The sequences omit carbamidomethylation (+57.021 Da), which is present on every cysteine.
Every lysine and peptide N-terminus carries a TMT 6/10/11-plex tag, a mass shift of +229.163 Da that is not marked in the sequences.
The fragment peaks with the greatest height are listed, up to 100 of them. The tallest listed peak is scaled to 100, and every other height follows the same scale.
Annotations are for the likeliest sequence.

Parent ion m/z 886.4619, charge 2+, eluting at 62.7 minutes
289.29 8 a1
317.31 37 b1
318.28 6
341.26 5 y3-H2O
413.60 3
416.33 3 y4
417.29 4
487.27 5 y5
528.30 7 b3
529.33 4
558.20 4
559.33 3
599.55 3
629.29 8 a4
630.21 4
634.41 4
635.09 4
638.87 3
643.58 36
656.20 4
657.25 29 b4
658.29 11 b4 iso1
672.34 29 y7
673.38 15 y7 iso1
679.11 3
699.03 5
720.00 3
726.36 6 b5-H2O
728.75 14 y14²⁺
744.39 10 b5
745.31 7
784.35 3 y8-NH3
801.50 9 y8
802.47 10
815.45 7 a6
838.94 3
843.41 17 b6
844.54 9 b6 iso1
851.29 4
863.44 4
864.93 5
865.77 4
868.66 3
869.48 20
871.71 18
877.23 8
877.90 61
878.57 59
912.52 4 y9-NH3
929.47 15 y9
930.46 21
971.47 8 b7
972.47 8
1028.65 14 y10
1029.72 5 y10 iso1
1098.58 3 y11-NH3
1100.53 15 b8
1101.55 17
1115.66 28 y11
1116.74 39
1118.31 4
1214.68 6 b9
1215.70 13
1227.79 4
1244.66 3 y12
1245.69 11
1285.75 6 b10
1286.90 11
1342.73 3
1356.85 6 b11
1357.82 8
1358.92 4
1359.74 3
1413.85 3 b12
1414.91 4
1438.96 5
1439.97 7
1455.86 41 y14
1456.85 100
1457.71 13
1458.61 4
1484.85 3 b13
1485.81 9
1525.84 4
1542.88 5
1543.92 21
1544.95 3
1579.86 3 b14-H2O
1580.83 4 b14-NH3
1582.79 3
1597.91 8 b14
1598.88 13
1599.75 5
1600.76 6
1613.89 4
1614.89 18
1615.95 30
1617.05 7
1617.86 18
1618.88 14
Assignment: SPNESVQENAAGAIR
Conf.: 99%
Molecular formula: C70[13C]4H123N22[15N]O27 | Mass error: +1.6 ppm | Share of listed intensity explained: 35% | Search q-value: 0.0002 | Protein match: Vacuolar protein 8 (PAPYR_4553, A0ABQ8UMI9) | Residues: 550-564 | Taxon: Paratrimastix pyriformis

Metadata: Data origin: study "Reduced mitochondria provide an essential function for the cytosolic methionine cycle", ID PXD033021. Material from Paratrimastix pyriformis was analysed. Conditions of this sample: material: cells; tmt channels: differential centrifugation subcellular fractions (LOPIT). The proteins were cleaved with trypsin. These are CID spectra acquired on Orbitrap Fusion. The fragment scans are low resolution (about ±0.5 m/z).